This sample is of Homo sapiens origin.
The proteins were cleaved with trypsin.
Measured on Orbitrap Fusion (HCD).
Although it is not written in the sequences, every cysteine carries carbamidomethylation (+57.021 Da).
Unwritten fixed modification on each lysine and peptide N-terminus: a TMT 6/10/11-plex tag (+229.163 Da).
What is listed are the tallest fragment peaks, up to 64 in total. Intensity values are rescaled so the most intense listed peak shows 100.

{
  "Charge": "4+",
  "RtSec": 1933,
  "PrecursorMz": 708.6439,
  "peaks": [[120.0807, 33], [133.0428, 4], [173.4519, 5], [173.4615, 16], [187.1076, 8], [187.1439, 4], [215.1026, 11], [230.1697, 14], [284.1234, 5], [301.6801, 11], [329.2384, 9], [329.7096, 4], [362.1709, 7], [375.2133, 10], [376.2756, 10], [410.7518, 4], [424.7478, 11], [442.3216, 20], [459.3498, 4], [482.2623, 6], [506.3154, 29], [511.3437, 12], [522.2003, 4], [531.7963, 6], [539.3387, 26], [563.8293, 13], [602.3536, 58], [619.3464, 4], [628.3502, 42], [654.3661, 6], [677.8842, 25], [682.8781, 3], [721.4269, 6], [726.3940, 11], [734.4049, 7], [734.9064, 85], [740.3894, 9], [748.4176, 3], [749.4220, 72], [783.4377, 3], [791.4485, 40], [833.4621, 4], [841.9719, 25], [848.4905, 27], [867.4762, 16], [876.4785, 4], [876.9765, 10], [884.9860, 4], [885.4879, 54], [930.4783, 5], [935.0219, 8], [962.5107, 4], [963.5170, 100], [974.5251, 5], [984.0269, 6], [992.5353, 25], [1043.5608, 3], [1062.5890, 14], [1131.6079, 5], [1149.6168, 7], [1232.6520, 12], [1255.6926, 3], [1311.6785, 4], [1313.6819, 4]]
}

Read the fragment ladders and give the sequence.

Precursor record: m/z 708.6439 | charge 4+ | neutral mass 2830.546 Da.

Beginning at water plus a proton (19.018), read the y ions from the C-terminus:
y1 376.2756: +357.2578 = K(+229.16)
y2 539.3387: +163.0631 = Y
y3 654.3661: +115.0274 = D
y(n) 1255.6926: +601.3265 = an unassigned stretch
Mass difference, last y ion to MH+: 1575.86 = an unassigned stretch

b series, read from the N-terminus, beginning at a proton (1.007):
b1 329.2384: +328.2311 = V with the terminal +229.16
b2 442.3216: +113.0832 = L/I
b3 602.3536: +160.0320 = C(+57.02)
b4 749.4220: +147.0684 = F
b5 848.4905: +99.0685 = V
b6 963.5170: +115.0265 = D
b7 1062.5890: +99.0720 = V
b8 1149.6168: +87.0278 = S

Across the two ladders, b 1149.6168 to the complement of y 1255.6926: 427.25 = an unassigned stretch

From these steps alone: VLCFVDVS[427.25][601.3265]DYK. Read L as L or I.

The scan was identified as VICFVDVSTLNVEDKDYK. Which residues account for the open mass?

Gap 427.25 -> TLNV (427.243)
Gap 601.3265 -> EDK[TMT6plex] (601.327)
Peptide mass: 2830.540 Da (calculated).

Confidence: high, 99%
Fragment annotation:
120.08  immonium F
133.04  immonium C(cam)
187.11  internal-VS
215.10  internal-VD
230.17  whole tag
329.24  b1+
362.17  internal-FVD
376.28  y1+
442.32  b2+
506.32  y4++
522.20  internal-CFVD
539.34  y2+
563.83  y5++
602.35  b3+
619.35  y6-H2O++
628.35  y6++
654.37  y3+
677.88  y7++
721.43  a4+
726.39  y8-NH3++
734.91  y8++
749.42  b4+
791.45  y9++
833.46  y10-NH3++
841.97  y10++
848.49  b5+
876.48  y11-H2O++
876.98  y11-NH3++
885.49  y11++
935.02  y12++
963.52  b6+
984.03  y13-NH3++
992.54  y13++
1062.59  b7+
1131.61  b8-H2O+
1149.62  b8+
1232.65  b9-H2O+
1255.69  y6+